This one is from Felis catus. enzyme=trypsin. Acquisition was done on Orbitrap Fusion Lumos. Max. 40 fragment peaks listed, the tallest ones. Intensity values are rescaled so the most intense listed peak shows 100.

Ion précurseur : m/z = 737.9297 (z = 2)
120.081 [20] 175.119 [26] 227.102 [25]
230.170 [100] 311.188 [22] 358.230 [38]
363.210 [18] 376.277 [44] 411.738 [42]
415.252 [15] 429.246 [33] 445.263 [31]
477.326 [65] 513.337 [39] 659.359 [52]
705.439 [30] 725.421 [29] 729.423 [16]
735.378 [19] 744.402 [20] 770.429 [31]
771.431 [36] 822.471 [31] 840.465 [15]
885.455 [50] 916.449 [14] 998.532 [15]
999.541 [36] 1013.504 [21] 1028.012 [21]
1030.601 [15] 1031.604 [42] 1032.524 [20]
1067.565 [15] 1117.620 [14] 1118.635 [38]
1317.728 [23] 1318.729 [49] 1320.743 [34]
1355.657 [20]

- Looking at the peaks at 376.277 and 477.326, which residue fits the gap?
  The spacing of 101.049 matches threonine (T), whose residue mass is 101.048.

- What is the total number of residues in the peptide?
  Residue count: 9.

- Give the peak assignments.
  376.277,y1 +K[+229.1629]
477.326,y2 +T
705.439,y4 +ID
1030.601,y7 +PID
358.230,b1 +[+229.1629]-Q
445.263,b2 +S
770.429,b5 +PID
998.532,b7 +ID
729.423,p-NH3^2
230.170,tag ion

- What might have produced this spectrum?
  [+229.1629]-QSPIDIDTK[+229.1629], 0.98